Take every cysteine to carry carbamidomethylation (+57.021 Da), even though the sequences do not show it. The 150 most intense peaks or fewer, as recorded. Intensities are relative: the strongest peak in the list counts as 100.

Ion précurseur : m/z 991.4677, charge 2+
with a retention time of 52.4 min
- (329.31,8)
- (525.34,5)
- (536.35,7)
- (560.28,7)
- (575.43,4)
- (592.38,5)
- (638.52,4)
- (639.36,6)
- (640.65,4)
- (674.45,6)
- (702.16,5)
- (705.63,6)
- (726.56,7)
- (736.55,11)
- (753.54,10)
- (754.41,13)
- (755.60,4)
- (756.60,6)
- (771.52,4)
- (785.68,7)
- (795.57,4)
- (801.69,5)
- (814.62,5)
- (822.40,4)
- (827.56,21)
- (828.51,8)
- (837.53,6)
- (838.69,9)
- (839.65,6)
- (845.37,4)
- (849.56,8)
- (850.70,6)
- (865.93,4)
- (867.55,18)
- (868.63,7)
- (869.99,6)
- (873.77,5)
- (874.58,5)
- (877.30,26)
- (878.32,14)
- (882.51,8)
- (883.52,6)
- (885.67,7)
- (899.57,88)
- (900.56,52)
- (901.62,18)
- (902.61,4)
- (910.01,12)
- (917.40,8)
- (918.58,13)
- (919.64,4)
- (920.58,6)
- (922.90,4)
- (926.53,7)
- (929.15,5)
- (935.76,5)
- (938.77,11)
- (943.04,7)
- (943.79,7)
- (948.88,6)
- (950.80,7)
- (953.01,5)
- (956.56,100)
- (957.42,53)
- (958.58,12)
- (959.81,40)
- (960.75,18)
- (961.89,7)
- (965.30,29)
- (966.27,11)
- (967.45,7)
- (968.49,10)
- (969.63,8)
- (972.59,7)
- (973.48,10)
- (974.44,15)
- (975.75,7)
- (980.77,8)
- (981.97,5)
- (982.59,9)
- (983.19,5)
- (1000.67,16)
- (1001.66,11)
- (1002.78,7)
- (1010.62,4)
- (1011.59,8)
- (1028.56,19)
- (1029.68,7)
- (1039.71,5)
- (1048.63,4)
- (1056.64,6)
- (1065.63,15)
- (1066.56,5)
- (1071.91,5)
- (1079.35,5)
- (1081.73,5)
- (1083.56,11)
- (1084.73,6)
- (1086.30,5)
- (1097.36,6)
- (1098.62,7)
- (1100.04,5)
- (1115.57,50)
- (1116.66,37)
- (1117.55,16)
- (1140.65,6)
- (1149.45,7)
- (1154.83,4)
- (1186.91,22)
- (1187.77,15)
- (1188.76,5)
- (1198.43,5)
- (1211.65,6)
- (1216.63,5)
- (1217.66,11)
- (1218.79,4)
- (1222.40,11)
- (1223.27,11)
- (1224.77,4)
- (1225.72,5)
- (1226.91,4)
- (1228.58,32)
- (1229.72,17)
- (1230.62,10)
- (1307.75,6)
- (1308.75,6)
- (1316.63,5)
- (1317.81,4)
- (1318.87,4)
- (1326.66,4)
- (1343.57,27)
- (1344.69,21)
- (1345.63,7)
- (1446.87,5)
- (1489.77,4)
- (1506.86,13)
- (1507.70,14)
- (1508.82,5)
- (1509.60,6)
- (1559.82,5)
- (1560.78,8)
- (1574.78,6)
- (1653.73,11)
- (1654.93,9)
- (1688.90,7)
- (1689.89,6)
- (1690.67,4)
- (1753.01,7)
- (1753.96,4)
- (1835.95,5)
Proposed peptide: TQVFYDISEPQNHEFK
Confidence: 99%
Elemental formula: C90H128N22O29 | Precursor mass error: -0.5 ppm | Intensity explained: 42% | Cleavages seen: 13 of 15 | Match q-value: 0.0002 | Residues the ladder does not order: T1-Q2, P10-Q11
Peak annotations: y7 (899.57); y7 M+1 (900.56); y9 (1115.57); y9 M+1 (1116.66); y10 (1228.58); y11 (1343.57); y14^2 (877.30); y11 M+1 (1344.69); y13^2 (827.56); y8 (1028.56); b7 (867.55); y10 M+1 (1229.72); b9-18 (1065.63); y12 M+1 (1507.70); y12 (1506.86); b6 (754.41); b15^2 (918.58); y13 (1653.73); b6-18 (736.55); b9 (1083.56); y13 M+1 (1654.93); p-18^2 (982.59); b3 (329.31); y7-17 (882.51); b7-18 (849.56); y8-17 (1011.59); b7 M+1 (868.63); y8 M+1 (1029.68); b14 (1688.90); y9-17 (1098.62); y14 (1753.01); y4 (560.28); b9 M+1 (1084.73); b11 (1308.75); y5 (674.45); y7-17 M+1 (883.52); b5 (639.36); b14 M+1 (1689.89); y10-17 (1211.65); b15 (1835.95); b13 (1559.82); y11-17 (1326.66); y8-18 (1010.62); y12-17 (1489.77); b6 M+1 (755.60); y14 M+1 (1753.96)

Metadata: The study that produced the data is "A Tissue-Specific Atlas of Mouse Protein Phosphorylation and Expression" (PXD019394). The sample originates from Mus musculus. Experimental condition: run type: fraction series; material: brain; extract: whole proteome, in-gel tryptic digest; fraction: 10. Enzymatic digestion was performed using trypsin. Instrument: LTQ Orbitrap (fragmentation by CID). Low-resolution MS/MS; allow 0.5 m/z on fragment masses.